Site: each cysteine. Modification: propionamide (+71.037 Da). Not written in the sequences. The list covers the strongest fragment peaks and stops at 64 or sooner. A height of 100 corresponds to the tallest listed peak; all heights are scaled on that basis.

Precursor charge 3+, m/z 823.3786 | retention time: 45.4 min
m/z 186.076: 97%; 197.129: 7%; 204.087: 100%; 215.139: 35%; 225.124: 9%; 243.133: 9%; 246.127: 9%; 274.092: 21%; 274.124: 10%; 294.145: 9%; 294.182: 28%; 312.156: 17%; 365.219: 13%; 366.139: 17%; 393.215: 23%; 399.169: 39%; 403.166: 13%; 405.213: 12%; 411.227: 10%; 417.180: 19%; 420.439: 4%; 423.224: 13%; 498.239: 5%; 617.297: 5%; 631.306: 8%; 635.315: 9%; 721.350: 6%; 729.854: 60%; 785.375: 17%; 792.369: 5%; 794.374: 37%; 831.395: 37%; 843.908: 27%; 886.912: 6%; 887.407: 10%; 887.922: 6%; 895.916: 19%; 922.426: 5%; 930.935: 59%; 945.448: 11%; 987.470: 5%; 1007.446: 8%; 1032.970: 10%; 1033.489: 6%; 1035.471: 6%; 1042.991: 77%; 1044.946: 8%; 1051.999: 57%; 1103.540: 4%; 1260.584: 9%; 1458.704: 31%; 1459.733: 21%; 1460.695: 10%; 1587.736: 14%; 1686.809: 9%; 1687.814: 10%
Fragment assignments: HexNAc-H2O oxonium = 186.076, HexNAc oxonium = 204.087, a(2) = 215.139, b(2)-H2O = 225.124, b(2) = 243.133, y(2) = 294.182, HexHexNAc oxonium = 366.139, b(3)-H2O = 399.169, CVE internal = 403.166, y(3)-H2O = 405.213, b(3) = 417.180, y(3) = 423.224, b(4)-H2O = 498.239, y(5)-H2O = 617.297, y(12)-NH3++ = 721.350, y(12)++ = 729.854, y(13)-H2O++ = 785.375, y(13)++ = 794.374, y(14)++ = 843.908, b(8)-H2O = 922.426, y(15)++ = 930.935, y(16)++ = 987.470, y(8) = 1007.446, Y0++ = 1051.999, y(10) = 1260.584, y(12) = 1458.704, y(13) = 1587.736, y(14) = 1686.809, y(14) 13C = 1687.814
First choice: ELCVEPTPRPCTPDEFK, carrying O-linked sugar of composition HexNAc1Hex1 (+365.132 Da) at an undetermined site [0.90]
Neutral mass: 2467.114 Da

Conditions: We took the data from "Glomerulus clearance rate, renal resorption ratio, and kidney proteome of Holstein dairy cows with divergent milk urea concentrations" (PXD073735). The sample originates from Bos taurus. Experimental condition: strain: German Holstein; material: kidney cortex and medulla; medium: total mixed ration, 15% crude protein. Proteins were subjected to digestion with trypsin. MS used: Q Exactive HF.